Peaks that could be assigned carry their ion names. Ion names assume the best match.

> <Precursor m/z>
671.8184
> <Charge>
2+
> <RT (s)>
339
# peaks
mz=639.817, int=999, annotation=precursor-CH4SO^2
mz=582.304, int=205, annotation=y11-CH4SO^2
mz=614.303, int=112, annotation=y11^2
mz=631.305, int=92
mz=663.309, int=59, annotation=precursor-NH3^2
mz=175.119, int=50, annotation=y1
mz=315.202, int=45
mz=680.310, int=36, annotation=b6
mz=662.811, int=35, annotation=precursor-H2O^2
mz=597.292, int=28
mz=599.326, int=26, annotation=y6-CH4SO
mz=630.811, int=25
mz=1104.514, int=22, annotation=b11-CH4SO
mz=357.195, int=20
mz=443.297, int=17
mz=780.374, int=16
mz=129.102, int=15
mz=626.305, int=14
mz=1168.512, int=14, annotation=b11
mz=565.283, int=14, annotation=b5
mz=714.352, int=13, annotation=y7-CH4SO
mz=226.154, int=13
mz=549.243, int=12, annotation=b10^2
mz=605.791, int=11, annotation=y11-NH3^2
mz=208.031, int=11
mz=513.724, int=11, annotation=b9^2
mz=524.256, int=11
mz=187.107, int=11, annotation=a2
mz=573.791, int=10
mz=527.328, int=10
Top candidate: DVGHRDQM[Oxidation]AAAR (0.99)
Modifications: oxidation on M8; Calculated monoisotopic mass: 1341.6208 Da; Mass error: +1.1 ppm; Explained intensity: 83%; Bond coverage: 6 of 11; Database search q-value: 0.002; Protein match: Catenin alpha-1 (CTNNA1, P35221); Position in protein: 200-211; Protein's organism: Homo sapiens

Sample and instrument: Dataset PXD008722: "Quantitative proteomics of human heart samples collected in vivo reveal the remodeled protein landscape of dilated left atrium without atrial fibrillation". Sample organism: Homo sapiens. Recorded for this sample: material: right atrium biopsy; clinical group: mitral valve regurgitation; fraction: 10. enzyme=trypsin. MS instrument: Q Exactive | fragmentation: HCD.